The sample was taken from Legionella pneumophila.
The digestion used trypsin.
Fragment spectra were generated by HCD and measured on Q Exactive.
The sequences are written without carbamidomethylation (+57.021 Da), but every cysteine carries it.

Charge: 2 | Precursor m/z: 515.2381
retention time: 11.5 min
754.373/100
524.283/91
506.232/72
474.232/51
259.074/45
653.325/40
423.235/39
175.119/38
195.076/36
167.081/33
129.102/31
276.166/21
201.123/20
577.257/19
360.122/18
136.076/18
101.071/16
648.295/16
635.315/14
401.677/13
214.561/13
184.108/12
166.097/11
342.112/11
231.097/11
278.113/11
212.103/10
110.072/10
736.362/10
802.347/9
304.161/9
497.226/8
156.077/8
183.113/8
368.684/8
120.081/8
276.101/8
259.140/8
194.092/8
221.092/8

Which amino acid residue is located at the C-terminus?
That is arginine (R).

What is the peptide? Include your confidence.
QM[Oxidation]TETFTR 99%

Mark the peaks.
175.12 [y1 +R], 276.17 [y2 +T], 423.24 [y3 +F], 524.28 [y4 +T], 653.33 [y5 +E], 754.37 [y6 +T], 276.10 [b2 +QM[Oxidation]], 259.14 [y2-NH3], 635.32 [y5-H2O], 736.36 [y6-H2O], 368.68 [y6-H2O²⁺], 212.10 [b2-CH4SO], 259.07 [b2-NH3], 360.12 [b3-NH3], 101.07 [a1], 506.23 [p-H2O²⁺], 231.10 [internal TE], 120.08 [imm. F]

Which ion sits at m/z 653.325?
At m/z 653.325: y5, corresponding to the last 5 residues (ETFTR), charge 1+.